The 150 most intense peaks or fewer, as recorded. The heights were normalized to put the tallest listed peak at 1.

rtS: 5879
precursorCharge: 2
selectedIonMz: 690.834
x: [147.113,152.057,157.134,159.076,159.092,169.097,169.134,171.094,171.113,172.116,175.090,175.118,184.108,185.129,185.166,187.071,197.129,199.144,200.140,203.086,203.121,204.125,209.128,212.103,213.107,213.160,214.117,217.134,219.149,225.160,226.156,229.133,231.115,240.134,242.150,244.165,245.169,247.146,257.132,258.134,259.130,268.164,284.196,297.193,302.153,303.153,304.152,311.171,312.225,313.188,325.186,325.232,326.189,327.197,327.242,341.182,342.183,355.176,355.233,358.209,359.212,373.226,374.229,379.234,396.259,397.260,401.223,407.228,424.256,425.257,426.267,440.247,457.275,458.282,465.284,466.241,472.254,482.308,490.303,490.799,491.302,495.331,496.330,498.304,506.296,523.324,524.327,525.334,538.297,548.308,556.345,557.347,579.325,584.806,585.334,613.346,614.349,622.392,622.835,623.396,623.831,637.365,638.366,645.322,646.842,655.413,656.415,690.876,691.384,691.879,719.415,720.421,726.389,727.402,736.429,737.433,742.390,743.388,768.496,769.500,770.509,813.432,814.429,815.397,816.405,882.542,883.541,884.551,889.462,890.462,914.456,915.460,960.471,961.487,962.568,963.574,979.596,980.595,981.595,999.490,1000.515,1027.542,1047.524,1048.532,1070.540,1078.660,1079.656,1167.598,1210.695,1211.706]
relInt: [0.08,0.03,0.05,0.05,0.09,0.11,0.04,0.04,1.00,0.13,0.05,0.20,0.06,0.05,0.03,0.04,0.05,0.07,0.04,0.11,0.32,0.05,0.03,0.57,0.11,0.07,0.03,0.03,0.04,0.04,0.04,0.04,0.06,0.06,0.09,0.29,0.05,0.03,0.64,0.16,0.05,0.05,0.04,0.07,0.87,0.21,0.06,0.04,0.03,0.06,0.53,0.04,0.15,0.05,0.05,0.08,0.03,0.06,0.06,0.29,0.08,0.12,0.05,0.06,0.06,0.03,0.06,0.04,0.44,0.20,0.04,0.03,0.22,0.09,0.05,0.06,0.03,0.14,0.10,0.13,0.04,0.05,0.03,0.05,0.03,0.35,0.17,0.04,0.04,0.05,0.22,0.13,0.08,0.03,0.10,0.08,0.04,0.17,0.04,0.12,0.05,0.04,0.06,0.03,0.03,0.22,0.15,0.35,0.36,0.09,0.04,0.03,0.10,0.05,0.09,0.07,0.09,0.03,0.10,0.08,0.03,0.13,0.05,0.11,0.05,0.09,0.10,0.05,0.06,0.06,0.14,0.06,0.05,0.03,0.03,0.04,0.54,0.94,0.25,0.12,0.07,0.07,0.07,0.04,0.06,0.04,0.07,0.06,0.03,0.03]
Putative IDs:
1) GEFGTYFIGYAR [high, 90%]
Modified residues: none
Elemental formula: C66H89N15O18
Explained intensity: 4%
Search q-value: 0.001
Protein: Dyp-type peroxidase (Rmet_5572, Q1LBP5)
Order not fixed by the main ion series: G1-E2, G4-T5, G9-A11
Explained peaks: 175.12 [y1]; 726.39 [y6]; 579.33 [y5]; 1047.52 [y9]; 889.46 [y7]; 466.24 [y4]; 890.46 [y7 isotope]; 159.08 [a2]; 1048.53 [y9 isotope]; 187.07 [b2]
Likely co-fragmented peptide: VAMVPNIVVVNPK [z=2] - 147.11 [y1]; 171.11 [b2]; 244.17 [y2]; 302.15 [b3]; 358.21 [y3]; 401.22 [b4]; 457.28 [y4]; 556.35 [y5]; 655.41 [y6]; 768.50 [y7]; 882.54 [y8]; 979.60 [y9]; 1078.66 [y10]

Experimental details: The biological material was derived from Cupriavidus metallidurans CH34. The proteins had been digested by trypsin. Acquired on Orbitrap Exploris 480 with HCD.